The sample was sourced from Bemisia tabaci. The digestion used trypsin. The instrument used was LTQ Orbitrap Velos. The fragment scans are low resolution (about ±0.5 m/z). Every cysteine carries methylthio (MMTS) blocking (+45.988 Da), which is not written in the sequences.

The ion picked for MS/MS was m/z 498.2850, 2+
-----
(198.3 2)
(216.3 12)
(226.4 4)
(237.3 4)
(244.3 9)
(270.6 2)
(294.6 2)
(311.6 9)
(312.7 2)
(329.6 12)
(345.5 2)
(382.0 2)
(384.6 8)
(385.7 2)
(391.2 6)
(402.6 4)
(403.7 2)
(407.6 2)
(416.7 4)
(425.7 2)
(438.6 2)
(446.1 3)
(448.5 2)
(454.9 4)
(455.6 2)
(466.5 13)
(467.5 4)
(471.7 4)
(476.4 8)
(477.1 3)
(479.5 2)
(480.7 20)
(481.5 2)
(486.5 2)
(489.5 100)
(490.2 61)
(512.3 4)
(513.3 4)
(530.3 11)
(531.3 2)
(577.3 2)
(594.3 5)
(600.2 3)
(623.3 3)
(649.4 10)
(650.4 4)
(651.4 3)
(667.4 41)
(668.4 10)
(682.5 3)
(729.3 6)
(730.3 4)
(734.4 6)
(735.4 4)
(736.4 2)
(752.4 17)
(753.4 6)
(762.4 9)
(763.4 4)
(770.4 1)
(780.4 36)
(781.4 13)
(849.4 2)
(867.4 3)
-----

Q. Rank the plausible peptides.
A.
1. SKIHQGTPK, very strong, 99%

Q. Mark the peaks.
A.
198.3  b2-H2O
216.3  b2
244.3  y2
466.5  b4
467.5  b4 isotope
489.5  parent-H2O^2+
490.2  parent-NH3^2+
512.3  y5-H2O
530.3  y5
531.3  y5 isotope
577.3  b5-NH3
594.3  b5
649.4  y6-H2O
667.4  y6
668.4  y6 isotope
734.4  b7-H2O
752.4  b7
753.4  b7 isotope
762.4  y7-H2O
780.4  y7
781.4  y7 isotope

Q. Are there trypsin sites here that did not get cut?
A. 1, namely after K2.

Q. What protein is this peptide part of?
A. NADP-dependent oxidoreductase domain-containing protein (BEMITA_LOCUS11963, A0A9P0AK48), residues 236 to 244.